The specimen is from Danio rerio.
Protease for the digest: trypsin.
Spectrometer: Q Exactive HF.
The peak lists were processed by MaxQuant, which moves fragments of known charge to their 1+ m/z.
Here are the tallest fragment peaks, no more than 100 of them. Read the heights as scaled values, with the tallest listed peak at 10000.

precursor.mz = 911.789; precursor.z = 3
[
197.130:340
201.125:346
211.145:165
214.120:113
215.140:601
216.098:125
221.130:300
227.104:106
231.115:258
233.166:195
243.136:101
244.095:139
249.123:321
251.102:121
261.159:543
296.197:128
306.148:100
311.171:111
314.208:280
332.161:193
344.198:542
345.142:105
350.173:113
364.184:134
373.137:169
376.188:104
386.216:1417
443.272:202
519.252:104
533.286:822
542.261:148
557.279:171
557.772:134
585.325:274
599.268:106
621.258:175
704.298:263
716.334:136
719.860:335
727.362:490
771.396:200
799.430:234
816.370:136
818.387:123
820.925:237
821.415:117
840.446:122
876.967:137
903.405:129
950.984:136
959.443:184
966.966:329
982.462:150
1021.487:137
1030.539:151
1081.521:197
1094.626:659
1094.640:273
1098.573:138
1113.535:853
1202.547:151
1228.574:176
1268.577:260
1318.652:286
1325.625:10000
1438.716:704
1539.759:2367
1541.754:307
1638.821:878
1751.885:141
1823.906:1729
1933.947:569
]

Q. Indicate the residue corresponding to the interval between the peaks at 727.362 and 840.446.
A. The gap amounts to 113.084; the matching residue is leucine or isoleucine (L/I) at residue mass 113.084.

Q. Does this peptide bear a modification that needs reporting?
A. Yes, it has carbamidomethylation on H19.

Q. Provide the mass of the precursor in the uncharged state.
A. 2732.345 Da; that is (m/z − 1.00728) times 3.

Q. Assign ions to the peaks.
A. b2-H2O 197.130; internal VT 201.125; internal LP 211.145; b2 215.140; internal TN 216.098; internal TF-CO 221.130; internal TF-H2O 231.115; internal FL-CO 233.166; internal EI 243.136; internal NE 244.095; internal TF 249.123; internal FL 261.159; internal LVT-H2O 296.197; internal LVT 314.208; internal TFT-H2O 332.161; b3-H2O 344.198; internal TNE 345.142; internal TFT 350.173; y5²⁺ 364.184; internal NEE 373.137; y3 386.216; y4 533.286; y9²⁺ 557.279; internal PDGSEI 599.268; y12²⁺ 719.860; y5 727.362; y6 840.446; b8 982.462; y9 1113.535; y10 1228.574; y11 1325.625; y12 1438.716; y13 1539.759; y14 1638.821; y15 1751.885

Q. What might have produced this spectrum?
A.
* ITFTNEEFLVTLPDGSEIH(+57.02)FPNR: 0.90

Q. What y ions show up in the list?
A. y3, y4, y5, y6, y9, y10, y11, y12, y13, y14 and y15.

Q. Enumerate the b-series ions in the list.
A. b2 and b8.

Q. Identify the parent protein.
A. Galectin (lgals2a, Q6TGN5), residues 89 to 111.